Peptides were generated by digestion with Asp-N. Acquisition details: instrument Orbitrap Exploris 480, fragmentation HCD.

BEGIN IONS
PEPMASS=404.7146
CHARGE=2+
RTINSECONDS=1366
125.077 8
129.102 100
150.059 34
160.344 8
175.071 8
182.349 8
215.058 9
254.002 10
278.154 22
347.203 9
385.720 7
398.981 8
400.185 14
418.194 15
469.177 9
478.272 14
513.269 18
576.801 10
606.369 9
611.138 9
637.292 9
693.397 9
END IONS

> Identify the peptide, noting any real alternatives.
DSKSIKM
Est. probability: 0.99

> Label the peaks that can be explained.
[(150.06, "y1"), (278.15, "y2"), (513.27, "b5-H2O"), (418.19, "b4"), (400.19, "b4-H2O"), (478.27, "y4"), (606.37, "y5"), (347.20, "y6++"), (693.40, "y6"), (175.07, "a2")]

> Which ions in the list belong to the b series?
b4.